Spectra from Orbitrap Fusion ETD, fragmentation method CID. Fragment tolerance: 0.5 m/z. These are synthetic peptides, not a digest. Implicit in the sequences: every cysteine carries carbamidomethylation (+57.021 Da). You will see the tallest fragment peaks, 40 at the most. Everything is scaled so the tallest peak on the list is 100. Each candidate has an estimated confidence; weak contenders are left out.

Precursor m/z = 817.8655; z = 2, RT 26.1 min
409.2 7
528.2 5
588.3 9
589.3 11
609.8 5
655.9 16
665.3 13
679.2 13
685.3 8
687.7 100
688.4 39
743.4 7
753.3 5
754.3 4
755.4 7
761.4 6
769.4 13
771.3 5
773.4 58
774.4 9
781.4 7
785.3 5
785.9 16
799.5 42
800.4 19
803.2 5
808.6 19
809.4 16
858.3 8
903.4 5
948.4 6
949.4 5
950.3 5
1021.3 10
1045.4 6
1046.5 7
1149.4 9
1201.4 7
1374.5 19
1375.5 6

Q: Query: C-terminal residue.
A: It is lysine (K).

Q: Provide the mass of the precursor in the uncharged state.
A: 1633.716 Da, the result of (m/z minus 1.00728) times 2.

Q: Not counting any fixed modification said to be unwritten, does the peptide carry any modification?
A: Yes. To report: oxidation on M11.

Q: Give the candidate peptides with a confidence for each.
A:
- YPPQQYSSFQM(ox)DK, 98%

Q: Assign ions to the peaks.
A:
409.2	y3
679.2	y11-H2O^2+ or y11-NH3^2+
687.7	y11^2+
753.3	y6-H2O
771.3	y6
808.6	precursor-H2O^2+
858.3	y7
1021.3	y8
1149.4	y9
1374.5	y11
1375.5	y11 iso1

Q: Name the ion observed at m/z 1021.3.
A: The ion observed at m/z 1021.3 is y8. It represents the last 8 residues (YSSFQMDK), charge 1+.

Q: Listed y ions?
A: y3, y6, y7, y8, y9 and y11.

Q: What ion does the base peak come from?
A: m/z 687.7 is identified as y11^2+, representing the last 11 residues (PQQYSSFQMDK), charge 2+.